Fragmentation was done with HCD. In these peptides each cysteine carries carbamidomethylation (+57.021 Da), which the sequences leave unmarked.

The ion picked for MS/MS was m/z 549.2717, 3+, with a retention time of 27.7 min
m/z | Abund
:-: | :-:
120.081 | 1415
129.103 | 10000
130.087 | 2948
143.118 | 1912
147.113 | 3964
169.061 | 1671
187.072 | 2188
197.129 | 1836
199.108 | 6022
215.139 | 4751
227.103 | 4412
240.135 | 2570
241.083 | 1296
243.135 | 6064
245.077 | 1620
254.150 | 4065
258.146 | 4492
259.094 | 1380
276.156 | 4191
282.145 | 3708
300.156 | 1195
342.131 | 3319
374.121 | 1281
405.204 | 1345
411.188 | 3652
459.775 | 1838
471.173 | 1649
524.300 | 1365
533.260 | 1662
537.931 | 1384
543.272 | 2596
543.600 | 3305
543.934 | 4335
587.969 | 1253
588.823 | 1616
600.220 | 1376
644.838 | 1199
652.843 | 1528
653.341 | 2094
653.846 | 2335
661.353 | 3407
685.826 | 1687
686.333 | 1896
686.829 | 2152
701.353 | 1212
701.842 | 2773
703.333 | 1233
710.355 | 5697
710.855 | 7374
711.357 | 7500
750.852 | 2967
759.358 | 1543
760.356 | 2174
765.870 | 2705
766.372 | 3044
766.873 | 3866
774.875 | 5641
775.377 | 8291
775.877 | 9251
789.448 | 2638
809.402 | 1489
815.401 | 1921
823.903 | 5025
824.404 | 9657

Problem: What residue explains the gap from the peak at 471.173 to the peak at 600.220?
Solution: Measured gap 129.047 versus residue mass 129.043: a match to glutamate (E).

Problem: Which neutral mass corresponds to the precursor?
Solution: It comes to 1644.793 Da, via (m/z − 1.00728) × 3.

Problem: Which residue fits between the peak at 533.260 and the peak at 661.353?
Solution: The residue matching the gap of 128.093 is lysine (K), residue mass 128.095.

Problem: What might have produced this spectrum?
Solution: PEDEEEKKKQEEK (0.99)

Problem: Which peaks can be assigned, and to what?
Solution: 129.103 y1-H2O, 130.087 y1-NH3, 147.113 y1, 199.108 a2, 227.103 b2, 258.146 y2-H2O, 276.156 y2, 342.131 b3, 374.121 int(EDE), 405.204 y3, 471.173 b4, 533.260 y4, 543.272 prec-H2O+++, 543.600 prec-NH3+++, 543.934 prec-NH3+++ iso1, 600.220 b5, 652.843 y10++, 653.341 y10++ iso1, 653.846 y10++ iso2, 661.353 y5, 685.826 b11++, 686.333 b11++ iso1, 686.829 b11++ iso2, 701.353 y11-H2O++, 701.842 y11-NH3++, 710.355 y11++, 710.855 y11++ iso1, 711.357 y11++ iso2, 765.870 y12-H2O++, 766.372 y12-H2O++ iso1, 766.873 y12-H2O++ iso2, 774.875 y12++, 775.377 y12++ iso1, 775.877 y12++ iso2, 789.448 y6

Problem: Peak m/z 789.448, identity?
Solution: m/z 789.448 = y6; the last 6 residues (KKQEEK), charge 1+.

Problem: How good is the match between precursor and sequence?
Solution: Expected m/z 549.2687; deviation +5.5 ppm.

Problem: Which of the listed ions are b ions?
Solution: b2, b3, b4, b5 and b11.

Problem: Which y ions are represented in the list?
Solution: y1, y2, y3, y4, y5, y6, y10, y11 and y12.